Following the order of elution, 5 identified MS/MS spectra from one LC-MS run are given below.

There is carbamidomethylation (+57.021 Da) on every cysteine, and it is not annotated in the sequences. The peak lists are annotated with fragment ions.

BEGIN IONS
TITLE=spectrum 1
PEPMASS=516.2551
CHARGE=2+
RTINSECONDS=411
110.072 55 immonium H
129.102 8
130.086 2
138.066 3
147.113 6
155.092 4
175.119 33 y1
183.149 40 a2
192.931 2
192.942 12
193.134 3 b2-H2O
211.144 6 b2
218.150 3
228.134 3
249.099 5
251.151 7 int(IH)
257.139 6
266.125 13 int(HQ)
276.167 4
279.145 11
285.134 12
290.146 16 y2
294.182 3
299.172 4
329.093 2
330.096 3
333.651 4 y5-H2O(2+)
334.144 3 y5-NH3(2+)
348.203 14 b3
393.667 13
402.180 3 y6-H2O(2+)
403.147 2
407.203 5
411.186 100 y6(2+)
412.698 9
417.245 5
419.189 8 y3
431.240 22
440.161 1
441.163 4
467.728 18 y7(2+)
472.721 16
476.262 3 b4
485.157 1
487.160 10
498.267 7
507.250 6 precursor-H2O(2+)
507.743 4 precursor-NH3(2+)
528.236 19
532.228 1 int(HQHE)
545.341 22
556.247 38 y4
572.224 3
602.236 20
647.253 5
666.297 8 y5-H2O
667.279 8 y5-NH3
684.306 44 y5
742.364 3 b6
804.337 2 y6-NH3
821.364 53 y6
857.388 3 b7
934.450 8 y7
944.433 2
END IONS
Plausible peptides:
- PIHQHEDR (99%)
Share of listed intensity explained: 66%; Protein's organism: Homo sapiens

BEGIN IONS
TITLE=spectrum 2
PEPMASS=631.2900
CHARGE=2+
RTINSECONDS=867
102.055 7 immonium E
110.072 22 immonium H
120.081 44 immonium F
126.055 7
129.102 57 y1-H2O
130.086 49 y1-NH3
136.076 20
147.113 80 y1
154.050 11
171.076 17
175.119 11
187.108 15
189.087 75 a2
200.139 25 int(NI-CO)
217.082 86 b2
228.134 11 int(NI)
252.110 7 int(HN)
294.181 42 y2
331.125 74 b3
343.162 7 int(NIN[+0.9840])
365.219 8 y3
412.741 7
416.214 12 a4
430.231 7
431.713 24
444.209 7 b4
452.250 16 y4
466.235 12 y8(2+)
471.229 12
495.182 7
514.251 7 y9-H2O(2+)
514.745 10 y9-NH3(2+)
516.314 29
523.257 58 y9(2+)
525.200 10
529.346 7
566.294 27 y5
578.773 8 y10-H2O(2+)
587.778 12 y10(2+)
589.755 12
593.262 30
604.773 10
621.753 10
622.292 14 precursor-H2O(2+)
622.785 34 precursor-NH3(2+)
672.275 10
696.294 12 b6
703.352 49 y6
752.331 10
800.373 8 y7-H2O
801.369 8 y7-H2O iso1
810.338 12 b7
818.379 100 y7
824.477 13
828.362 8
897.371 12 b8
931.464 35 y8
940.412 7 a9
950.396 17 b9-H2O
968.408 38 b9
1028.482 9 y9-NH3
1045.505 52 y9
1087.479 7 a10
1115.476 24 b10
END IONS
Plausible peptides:
- SENIN[+0.9840]HNSAFK (90%)
Share of listed intensity explained: 81%; Protein's organism: Homo sapiens

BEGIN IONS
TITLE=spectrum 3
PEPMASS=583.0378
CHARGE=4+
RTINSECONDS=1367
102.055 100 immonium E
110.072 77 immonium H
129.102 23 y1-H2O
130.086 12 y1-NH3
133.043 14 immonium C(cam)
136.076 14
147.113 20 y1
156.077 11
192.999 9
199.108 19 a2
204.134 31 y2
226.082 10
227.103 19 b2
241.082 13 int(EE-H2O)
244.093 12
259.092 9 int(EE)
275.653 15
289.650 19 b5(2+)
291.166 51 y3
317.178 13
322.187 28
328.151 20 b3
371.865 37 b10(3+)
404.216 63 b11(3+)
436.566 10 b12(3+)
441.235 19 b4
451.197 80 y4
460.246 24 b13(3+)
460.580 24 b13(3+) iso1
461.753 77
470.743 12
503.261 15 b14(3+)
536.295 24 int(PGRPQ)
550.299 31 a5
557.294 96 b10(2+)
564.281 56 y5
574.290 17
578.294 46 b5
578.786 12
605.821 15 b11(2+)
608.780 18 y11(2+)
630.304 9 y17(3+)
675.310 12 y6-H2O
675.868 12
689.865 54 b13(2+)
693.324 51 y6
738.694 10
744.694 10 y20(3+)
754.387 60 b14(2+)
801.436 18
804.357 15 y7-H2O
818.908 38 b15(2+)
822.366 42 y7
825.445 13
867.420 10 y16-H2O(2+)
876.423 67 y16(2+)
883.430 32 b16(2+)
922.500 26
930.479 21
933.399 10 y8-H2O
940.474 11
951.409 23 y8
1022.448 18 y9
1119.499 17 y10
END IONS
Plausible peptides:
- PETLHPGRPQPPAEEELCSGK (99%)
Share of listed intensity explained: 81%; Protein's organism: Homo sapiens

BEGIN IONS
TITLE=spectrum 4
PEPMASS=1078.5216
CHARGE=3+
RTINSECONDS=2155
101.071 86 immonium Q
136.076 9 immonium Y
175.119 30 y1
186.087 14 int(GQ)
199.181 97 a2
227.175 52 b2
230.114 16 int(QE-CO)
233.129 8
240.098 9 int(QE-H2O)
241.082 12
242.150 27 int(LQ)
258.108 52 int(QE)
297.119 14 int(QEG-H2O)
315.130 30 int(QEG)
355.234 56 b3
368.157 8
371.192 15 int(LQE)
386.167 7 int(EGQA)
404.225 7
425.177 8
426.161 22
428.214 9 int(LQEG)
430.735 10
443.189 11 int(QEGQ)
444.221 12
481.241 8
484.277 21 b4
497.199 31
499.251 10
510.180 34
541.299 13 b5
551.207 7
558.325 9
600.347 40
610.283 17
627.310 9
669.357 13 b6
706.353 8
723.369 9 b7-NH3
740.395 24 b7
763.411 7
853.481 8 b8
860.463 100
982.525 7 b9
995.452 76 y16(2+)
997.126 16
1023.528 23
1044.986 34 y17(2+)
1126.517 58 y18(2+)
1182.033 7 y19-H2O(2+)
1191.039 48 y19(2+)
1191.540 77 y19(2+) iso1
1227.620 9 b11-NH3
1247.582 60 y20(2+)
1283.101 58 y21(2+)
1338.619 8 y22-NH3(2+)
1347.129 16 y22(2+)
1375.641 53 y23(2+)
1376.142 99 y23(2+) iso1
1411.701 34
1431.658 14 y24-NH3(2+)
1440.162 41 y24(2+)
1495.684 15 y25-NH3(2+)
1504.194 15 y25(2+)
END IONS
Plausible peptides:
- LLQEGQALEYVCPSGFYPYPVQ[+0.9840]TRTCR (90%)
Share of listed intensity explained: 75%; Protein's organism: Homo sapiens

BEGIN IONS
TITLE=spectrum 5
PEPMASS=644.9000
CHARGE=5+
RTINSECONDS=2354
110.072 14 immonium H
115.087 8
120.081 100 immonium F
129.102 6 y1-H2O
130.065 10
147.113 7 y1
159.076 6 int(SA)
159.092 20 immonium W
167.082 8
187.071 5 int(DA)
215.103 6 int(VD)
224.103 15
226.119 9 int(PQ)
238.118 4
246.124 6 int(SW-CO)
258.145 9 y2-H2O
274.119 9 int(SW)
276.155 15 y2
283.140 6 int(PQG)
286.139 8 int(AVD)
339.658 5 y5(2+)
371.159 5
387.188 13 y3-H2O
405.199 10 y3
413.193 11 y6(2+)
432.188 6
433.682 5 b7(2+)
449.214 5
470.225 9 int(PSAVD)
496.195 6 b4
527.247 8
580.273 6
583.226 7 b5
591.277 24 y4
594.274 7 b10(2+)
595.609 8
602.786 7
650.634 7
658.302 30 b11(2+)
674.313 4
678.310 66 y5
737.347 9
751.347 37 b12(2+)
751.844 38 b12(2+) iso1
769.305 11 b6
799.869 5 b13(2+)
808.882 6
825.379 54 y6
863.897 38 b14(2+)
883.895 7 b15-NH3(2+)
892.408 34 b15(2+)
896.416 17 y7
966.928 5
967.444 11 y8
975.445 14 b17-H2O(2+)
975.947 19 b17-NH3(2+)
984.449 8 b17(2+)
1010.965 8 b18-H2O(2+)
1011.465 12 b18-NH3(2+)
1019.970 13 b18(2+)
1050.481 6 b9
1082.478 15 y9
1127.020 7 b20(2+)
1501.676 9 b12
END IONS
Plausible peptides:
- DGWHSWPIAHQWPQGPSAVDAAFSWEEK selected as M+1 (90%)
Share of listed intensity explained: 87%; Protein's organism: Homo sapiens

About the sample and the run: The sample material stems from Homo sapiens. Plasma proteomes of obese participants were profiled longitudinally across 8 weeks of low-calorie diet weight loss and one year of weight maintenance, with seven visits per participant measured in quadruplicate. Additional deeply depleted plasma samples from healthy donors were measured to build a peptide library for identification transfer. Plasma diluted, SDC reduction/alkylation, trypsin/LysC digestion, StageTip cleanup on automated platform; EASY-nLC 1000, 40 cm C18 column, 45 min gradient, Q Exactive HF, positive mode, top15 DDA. The enzyme used for digestion was trypsin. Note that fragmentation was by HCD.